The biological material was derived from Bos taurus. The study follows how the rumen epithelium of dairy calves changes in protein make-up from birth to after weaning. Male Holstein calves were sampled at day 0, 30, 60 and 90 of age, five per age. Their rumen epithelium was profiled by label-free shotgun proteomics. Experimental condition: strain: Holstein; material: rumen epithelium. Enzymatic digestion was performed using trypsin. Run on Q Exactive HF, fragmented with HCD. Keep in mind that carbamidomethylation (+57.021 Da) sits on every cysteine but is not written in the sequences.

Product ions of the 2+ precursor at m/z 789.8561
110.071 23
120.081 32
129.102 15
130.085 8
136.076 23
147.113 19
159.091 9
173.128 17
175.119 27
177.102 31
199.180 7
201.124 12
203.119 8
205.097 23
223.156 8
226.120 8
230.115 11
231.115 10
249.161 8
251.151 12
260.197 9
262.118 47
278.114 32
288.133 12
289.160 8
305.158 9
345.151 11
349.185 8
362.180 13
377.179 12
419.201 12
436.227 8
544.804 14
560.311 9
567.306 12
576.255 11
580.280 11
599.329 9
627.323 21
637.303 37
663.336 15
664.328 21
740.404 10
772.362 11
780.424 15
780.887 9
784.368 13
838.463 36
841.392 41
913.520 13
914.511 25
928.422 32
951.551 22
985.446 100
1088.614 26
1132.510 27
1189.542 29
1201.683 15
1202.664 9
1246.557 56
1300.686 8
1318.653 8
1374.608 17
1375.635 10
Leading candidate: GFGAGGFGSGFGGSFGGR
ID confidence: 0.99
PTMs: none
Elemental formula: C71H95N21O21
Monoisotopic mass: 1577.7011 Da
Intensity explained: 47%
Order not fixed by the main ion series: G1-F2, G13-S14
Peak assignments:
110.071 23 ?
120.081 32 immonium F
129.102 15 ?
130.085 8 ?
136.076 23 ?
147.113 19 ?
159.091 9 ?
173.128 17 ?
175.119 27 y1
177.102 31 a2
199.180 7 ?
201.124 12 ?
203.119 8 ?
205.097 23 b2
223.156 8 ?
226.120 8 ?
230.115 11 ?
231.115 10 ?
249.161 8 ?
251.151 12 ?
260.197 9 ?
262.118 47 b3
278.114 32 ?
288.133 12 ?
289.160 8 y3
305.158 9 ?
345.151 11 ?
349.185 8 ?
362.180 13 ?
377.179 12 ?
419.201 12 y4-NH3
436.227 8 y4
544.804 14 ?
560.311 9 ?
567.306 12 ?
576.255 11 b7-H2O
580.280 11 y6
599.329 9 ?
627.323 21 ?
637.303 37 y7
663.336 15 ?
664.328 21 ?
740.404 10 ?
772.362 11 ?
780.424 15 ?
780.887 9 ?
784.368 13 y8
838.463 36 ?
841.392 41 y9
913.520 13 ?
914.511 25 ?
928.422 32 y10
951.551 22 ?
985.446 100 y11
1088.614 26 ?
1132.510 27 y12
1189.542 29 y13
1201.683 15 ?
1202.664 9 ?
1246.557 56 y14
1300.686 8 ?
1318.653 8 ?
1374.608 17 y16
1375.635 10 ?